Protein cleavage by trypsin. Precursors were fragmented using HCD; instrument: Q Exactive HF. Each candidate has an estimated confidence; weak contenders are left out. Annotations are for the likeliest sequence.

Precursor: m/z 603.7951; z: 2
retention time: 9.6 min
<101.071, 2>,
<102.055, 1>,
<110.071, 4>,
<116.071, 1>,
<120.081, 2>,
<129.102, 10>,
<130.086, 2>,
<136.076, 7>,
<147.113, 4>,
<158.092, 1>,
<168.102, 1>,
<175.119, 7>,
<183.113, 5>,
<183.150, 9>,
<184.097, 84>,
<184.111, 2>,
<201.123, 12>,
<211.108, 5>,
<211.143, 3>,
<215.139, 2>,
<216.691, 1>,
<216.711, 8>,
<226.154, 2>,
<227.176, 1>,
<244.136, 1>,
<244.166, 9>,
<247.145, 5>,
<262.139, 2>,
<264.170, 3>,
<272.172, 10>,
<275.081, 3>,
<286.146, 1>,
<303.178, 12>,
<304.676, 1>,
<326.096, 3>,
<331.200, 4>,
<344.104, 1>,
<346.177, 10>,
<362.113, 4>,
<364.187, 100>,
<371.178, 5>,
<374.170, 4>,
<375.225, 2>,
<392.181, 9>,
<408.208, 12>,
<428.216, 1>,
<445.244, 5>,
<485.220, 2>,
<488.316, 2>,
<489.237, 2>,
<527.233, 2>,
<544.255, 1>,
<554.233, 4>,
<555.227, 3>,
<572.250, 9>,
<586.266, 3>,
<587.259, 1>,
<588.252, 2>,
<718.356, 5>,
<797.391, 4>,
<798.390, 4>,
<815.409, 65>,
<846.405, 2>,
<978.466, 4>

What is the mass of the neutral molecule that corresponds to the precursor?
Computed: 1205.576 Da. Method: (m/z − 1.00728) × 2.

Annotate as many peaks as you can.
129.102 y1-H2O; 130.086 y1-NH3; 136.076 imm Y; 147.113 y1; 183.150 int PI-CO; 201.123 a1; 211.143 int PI; 226.154 y2-H2O; 244.166 y2; 275.081 int C[Carbamidomethyl]N; 331.200 y3; 344.104 int C[Carbamidomethyl]NS-H2O; 362.113 int C[Carbamidomethyl]NS; 364.187 a2; 371.178 int PIC[Carbamidomethyl]; 374.170 b2-H2O; 392.181 b2; 408.208 y7^2; 428.216 y4-NH3; 445.244 y4; 485.220 int PIC[Carbamidomethyl]N; 489.237 b3; 572.250 int PIC[Carbamidomethyl]NS; 587.259 y5-H2O; 588.252 y5-NH3; 718.356 y6; 797.391 y7-H2O; 798.390 y7-NH3; 815.409 y7; 978.466 y8

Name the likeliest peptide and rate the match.
K[Succinyl]YPIC[Carbamidomethyl]NSPK, very strong

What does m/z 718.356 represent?
m/z 718.356 is identified as y6, representing the last 6 residues (ICNSPK), charge 1+.

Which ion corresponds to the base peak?
What appears at m/z 364.187 is a2, namely the first 2 residues (KY), charge 1+, minus CO.